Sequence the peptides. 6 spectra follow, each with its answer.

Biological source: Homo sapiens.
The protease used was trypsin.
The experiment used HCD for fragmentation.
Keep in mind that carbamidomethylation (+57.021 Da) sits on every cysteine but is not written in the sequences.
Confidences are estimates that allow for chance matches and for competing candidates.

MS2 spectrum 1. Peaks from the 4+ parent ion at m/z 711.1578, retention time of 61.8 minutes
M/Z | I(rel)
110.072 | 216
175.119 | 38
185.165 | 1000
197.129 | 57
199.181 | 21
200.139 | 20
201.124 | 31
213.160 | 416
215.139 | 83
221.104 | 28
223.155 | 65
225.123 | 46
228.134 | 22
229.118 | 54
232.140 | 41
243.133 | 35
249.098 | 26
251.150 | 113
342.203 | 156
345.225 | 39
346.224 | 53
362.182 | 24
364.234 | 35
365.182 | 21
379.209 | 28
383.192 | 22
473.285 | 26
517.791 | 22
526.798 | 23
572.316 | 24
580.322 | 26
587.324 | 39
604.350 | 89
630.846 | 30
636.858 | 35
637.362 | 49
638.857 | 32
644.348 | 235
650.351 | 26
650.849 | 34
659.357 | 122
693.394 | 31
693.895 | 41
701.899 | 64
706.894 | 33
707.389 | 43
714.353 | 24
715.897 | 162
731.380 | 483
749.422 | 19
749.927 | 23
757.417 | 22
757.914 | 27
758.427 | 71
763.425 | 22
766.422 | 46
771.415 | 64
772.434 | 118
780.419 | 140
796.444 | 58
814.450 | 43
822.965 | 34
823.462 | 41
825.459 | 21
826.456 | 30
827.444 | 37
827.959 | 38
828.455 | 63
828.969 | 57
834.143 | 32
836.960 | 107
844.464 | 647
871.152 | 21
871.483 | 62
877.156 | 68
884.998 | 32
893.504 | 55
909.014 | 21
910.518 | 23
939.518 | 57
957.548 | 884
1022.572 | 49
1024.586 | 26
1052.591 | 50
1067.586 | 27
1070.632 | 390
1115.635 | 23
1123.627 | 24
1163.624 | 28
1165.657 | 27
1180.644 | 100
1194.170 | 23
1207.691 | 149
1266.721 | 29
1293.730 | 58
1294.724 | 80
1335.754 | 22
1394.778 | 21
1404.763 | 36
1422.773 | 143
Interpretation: LVELGTGSLRGPVNLQHLILSGNQLGR [99%]
What each peak is: 110.072 -> Imm-H, 175.119 -> y1, 185.165 -> a2, 197.129 -> int PV, 200.139 -> int NL-CO, 201.124 -> int SL, 213.160 -> b2, 215.139 -> int EL-CO, 223.155 -> int HL-CO, 225.123 -> int EL-H2O, 228.134 -> int NL, 229.118 -> int VE, 232.140 -> y2, 243.133 -> int EL, 251.150 -> int HL, 342.203 -> b3, 345.225 -> y3, 364.234 -> int HLI, 379.209 -> int LQH, 473.285 -> y4, 587.324 -> y5, 604.350 -> y11++, 644.348 -> y6, 706.894 -> prec-NH3++++, 714.353 -> y7-NH3, 731.380 -> y7, 796.444 -> y23+++, 822.965 -> y15-NH3++, 823.462 -> y15-NH3++ isotope, 826.456 -> y8-H2O, 827.444 -> y8-NH3, 834.143 -> y24+++, 844.464 -> y8, 871.483 -> y16-NH3++, 877.156 -> y25+++, 957.548 -> y9, 1070.632 -> y10, 1165.657 -> y22++, 1194.170 -> y23++, 1207.691 -> y11, 1335.754 -> y12

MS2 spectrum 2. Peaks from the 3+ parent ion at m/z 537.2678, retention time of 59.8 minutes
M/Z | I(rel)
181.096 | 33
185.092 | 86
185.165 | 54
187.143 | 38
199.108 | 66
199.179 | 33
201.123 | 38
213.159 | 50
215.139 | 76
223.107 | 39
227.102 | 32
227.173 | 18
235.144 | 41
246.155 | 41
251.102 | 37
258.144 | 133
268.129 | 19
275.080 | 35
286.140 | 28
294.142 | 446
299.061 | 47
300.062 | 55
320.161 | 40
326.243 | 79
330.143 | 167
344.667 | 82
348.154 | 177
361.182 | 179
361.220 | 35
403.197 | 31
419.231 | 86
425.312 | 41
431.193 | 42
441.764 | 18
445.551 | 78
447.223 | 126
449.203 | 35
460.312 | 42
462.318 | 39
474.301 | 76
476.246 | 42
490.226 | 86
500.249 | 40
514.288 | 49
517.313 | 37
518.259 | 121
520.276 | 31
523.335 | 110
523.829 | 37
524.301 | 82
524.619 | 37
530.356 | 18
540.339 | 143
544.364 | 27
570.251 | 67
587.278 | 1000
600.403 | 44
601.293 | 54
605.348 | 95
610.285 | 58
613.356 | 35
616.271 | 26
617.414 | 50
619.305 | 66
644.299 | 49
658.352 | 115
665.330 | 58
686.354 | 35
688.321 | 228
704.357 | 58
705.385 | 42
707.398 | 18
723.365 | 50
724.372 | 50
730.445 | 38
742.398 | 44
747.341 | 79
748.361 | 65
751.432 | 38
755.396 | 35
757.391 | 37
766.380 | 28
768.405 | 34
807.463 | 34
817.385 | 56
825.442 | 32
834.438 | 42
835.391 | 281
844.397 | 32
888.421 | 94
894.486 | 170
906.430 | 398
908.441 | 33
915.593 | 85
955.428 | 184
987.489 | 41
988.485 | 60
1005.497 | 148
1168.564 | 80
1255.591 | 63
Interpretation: (+43.01)-ITPSYVAFTPEGER [99%]
What each peak is: 181.096 -> y3++, 185.092 -> int PS, 199.108 -> int TP, 223.107 -> int SY-CO, 227.102 -> int PE, 251.102 -> int SY, 258.144 -> b2, 268.129 -> int TPS-H2O, 286.140 -> int TPS, 294.142 -> y5++, 320.161 -> int AFT, 330.143 -> int PSY-H2O, 344.667 -> y6++, 348.154 -> int PSY, 361.182 -> y3, 419.231 -> int VAFT, 447.223 -> int PSYV, 449.203 -> int TPSY, 490.226 -> y4, 518.259 -> int PSYVA, 570.251 -> y5-NH3, 587.278 -> y5, 665.330 -> int PSYVAF, 686.354 -> b6-H2O, 688.321 -> y6, 704.357 -> b6, 757.391 -> b7-H2O, 817.385 -> y7-H2O, 835.391 -> y7, 888.421 -> y8-H2O, 906.430 -> y8, 987.489 -> y9-H2O, 988.485 -> y9-NH3, 1005.497 -> y9, 1168.564 -> y10, 1255.591 -> y11

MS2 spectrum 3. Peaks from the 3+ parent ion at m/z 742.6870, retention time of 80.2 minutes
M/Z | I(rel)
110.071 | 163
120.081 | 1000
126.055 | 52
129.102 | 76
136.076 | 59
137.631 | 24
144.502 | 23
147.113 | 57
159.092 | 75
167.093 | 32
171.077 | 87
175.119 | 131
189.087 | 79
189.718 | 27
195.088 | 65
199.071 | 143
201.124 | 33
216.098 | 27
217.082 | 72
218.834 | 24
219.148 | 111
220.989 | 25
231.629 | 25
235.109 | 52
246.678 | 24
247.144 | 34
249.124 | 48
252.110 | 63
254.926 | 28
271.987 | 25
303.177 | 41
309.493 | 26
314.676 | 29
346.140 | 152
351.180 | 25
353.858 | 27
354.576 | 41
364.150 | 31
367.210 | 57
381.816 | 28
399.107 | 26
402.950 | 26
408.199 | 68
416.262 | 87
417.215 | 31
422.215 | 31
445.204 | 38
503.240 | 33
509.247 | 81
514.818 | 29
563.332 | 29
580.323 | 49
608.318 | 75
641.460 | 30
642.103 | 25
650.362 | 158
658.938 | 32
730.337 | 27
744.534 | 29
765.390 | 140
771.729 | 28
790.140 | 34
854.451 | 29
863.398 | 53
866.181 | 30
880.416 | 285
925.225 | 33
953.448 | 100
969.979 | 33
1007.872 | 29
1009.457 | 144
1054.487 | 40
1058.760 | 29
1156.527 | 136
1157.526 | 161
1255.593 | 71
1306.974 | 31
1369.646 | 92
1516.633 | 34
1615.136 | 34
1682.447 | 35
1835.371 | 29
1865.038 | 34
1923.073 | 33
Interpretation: ESFVSLGHNVFEN(+0.98)DSFLQR [99%]
What each peak is: 110.071 -> Imm-H, 120.081 -> Imm-F, 167.093 -> int GH-CO, 175.119 -> y1, 189.087 -> a2, 195.088 -> int GH, 199.071 -> b2-H2O, 201.124 -> int SL, 217.082 -> b2, 219.148 -> int FV-CO, 235.109 -> int SF, 247.144 -> int FV, 252.110 -> int HN, 303.177 -> y2, 346.140 -> b3-H2O, 351.180 -> int HNV, 364.150 -> b3, 408.199 -> int GHNV, 416.262 -> y3, 422.215 -> int LGHN, 445.204 -> b4-H2O, 563.332 -> y4, 650.362 -> y5, 765.390 -> y6, 863.398 -> y7-NH3, 880.416 -> y7, 953.448 -> b9-H2O, 1009.457 -> y8, 1156.527 -> y9, 1157.526 -> y9 isotope, 1255.593 -> y10, 1369.646 -> y11

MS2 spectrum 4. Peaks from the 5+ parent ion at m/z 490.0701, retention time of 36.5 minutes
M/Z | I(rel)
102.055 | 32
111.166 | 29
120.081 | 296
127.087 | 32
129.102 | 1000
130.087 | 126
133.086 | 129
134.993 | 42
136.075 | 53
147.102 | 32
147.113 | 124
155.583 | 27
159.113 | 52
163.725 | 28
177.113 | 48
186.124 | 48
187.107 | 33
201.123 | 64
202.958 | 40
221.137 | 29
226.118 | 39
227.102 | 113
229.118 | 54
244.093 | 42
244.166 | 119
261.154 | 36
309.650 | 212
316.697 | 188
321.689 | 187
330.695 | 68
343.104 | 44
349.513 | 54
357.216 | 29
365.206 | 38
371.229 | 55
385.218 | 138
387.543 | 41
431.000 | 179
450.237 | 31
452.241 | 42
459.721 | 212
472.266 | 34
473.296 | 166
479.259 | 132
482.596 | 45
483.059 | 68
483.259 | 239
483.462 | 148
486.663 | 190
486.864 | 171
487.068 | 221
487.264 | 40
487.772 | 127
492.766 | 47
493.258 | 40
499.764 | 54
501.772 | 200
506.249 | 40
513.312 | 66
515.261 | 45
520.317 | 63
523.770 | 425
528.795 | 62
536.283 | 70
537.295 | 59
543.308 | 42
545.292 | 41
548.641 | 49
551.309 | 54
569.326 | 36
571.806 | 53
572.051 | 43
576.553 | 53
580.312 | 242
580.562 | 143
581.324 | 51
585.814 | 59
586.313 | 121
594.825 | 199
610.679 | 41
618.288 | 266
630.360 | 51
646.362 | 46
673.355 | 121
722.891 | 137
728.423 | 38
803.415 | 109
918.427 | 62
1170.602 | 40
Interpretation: RLDKFNEVVSVLKDGKPEMNK [99%]
What each peak is: 102.055 -> Imm-E, 120.081 -> Imm-F, 127.087 -> b2-NH3++, 129.102 -> y1-H2O, 130.087 -> y1-NH3, 147.113 -> y1, 159.113 -> int VS-CO, 186.124 -> int GK, 187.107 -> int VS, 201.123 -> int LD-CO, 227.102 -> int PE, 229.118 -> int LD, 244.093 -> int NE, 261.154 -> y2, 309.650 -> y5++, 321.689 -> b5-H2O++, 330.695 -> b5++, 349.513 -> y9+++, 385.218 -> b3, 452.241 -> b7++, 459.721 -> y8++, 486.663 -> prec-NH3^5, 486.864 -> prec-NH3^5 isotope, 487.068 -> prec-NH3^5 2nd isotope, 487.264 -> prec-NH3^5 3rd isotope, 492.766 -> b8-H2O++, 493.258 -> b8-NH3++, 501.772 -> b8++, 513.312 -> b4, 515.261 -> y9-NH3++, 523.770 -> y9++, 548.641 -> b14+++, 551.309 -> b9++, 571.806 -> y10-NH3++, 580.312 -> y10++, 585.814 -> b10-H2O++, 586.313 -> b10-NH3++, 594.825 -> b10++, 618.288 -> y5, 673.355 -> y12++, 722.891 -> y13++, 803.415 -> y7, 918.427 -> y8

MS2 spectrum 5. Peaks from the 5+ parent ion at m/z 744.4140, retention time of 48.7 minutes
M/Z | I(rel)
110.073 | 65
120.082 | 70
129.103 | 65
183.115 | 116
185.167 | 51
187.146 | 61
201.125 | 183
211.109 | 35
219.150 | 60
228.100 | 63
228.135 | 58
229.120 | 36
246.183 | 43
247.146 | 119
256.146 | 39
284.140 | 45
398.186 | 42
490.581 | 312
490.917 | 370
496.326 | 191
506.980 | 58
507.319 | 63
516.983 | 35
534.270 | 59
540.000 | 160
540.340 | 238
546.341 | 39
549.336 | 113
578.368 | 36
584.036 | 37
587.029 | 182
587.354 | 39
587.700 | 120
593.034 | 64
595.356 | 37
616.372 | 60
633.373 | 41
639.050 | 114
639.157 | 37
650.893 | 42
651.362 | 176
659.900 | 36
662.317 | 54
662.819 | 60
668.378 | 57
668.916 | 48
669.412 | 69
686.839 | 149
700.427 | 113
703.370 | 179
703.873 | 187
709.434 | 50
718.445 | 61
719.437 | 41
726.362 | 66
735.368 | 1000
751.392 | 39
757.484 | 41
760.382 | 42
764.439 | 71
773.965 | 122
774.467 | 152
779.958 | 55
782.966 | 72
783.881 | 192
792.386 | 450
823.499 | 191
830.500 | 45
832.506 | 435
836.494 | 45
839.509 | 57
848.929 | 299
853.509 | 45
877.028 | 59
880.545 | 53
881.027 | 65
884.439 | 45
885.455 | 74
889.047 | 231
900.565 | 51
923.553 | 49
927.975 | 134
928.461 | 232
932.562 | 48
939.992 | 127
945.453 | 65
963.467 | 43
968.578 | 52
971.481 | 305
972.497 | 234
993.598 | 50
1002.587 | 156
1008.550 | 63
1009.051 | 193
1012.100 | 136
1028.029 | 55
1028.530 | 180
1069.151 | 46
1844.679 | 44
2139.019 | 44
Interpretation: EVVSHVIKQGKIVFVLSSALNPWNKEM(+15.99)GDHLVK [95%]
What each peak is: 110.073 -> Imm-H, 120.082 -> Imm-F, 129.103 -> y1-H2O, 201.125 -> a2, 211.109 -> b2-H2O, 219.150 -> int VF-CO, 228.135 -> int LN, 229.120 -> b2, 246.183 -> y2, 247.146 -> int VF, 256.146 -> int PW-CO, 284.140 -> int PW, 398.186 -> int NPW, 490.581 -> y12+++, 490.917 -> y12+++ isotope, 496.326 -> y4, 534.270 -> b5-H2O, 593.034 -> b16+++, 650.893 -> b12-H2O++, 651.362 -> b6, 659.900 -> b12++, 668.378 -> y6, 686.839 -> y11++, 700.427 -> b13-H2O++, 703.370 -> y12-CH4SO++, 703.873 -> y12-CH4SO++ isotope, 709.434 -> b13++, 726.362 -> y12-H2O++, 735.368 -> y12++, 764.439 -> b7, 773.965 -> b14-H2O++, 774.467 -> b14-NH3++, 782.966 -> b14++, 783.881 -> y13-NH3++, 792.386 -> y13++, 823.499 -> b15-H2O++, 832.506 -> b15++, 848.929 -> y14++, 880.545 -> b16-NH3++, 884.439 -> y15++, 889.047 -> b16++, 923.553 -> b17-H2O++, 927.975 -> y16++, 932.562 -> b17++, 971.481 -> y17++, 1002.587 -> b9-H2O, 1008.550 -> y9-CH4SO, 1028.029 -> y18++

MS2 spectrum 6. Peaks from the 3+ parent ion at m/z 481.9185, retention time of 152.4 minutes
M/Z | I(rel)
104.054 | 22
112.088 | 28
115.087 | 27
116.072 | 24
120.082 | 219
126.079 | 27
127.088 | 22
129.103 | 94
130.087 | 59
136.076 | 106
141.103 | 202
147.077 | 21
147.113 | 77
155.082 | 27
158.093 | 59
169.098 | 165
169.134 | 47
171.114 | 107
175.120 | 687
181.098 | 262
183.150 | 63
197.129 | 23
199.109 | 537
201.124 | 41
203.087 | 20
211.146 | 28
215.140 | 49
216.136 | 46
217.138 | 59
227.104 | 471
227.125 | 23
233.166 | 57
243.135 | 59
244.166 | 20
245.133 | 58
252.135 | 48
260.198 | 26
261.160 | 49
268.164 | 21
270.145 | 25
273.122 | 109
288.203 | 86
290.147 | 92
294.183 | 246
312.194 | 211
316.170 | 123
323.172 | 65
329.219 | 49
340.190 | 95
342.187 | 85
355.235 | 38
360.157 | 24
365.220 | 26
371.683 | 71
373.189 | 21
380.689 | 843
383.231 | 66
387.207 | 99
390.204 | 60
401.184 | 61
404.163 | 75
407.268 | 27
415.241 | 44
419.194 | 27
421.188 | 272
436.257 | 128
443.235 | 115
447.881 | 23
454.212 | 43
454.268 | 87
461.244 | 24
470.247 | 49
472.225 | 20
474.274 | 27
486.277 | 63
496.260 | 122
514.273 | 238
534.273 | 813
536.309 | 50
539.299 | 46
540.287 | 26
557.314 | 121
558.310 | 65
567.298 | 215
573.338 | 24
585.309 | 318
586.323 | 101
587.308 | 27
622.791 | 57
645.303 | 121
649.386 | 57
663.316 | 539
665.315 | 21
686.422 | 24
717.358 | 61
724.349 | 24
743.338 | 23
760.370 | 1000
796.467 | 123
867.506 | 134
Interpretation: PTLMAAVPEIMDR [99%]
What each peak is: 104.054 -> Imm-M, 112.088 -> Imm-R-NH3, 158.093 -> y1-NH3, 169.134 -> int VP-CO, 171.114 -> a2, 175.120 -> y1, 181.098 -> b2-H2O, 197.129 -> int VP, 199.109 -> b2, 203.087 -> int MA, 215.140 -> int TL, 217.138 -> int LM-CO, 227.104 -> int PE, 243.135 -> int EI, 245.133 -> int LM, 273.122 -> y2-NH3, 290.147 -> y2, 294.183 -> b3-H2O, 312.194 -> b3, 316.170 -> int LMA, 340.190 -> int PEI, 371.683 -> y6-H2O++, 380.689 -> y6++, 387.207 -> int LMAA, 404.163 -> y3-NH3, 415.241 -> a4, 421.188 -> y3, 443.235 -> b4, 486.277 -> a5, 496.260 -> b5-H2O, 514.273 -> b5, 534.273 -> y4, 557.314 -> a6, 567.298 -> b6-H2O, 585.309 -> b6, 645.303 -> y5-H2O, 663.316 -> y5, 743.338 -> y6-NH3, 760.370 -> y6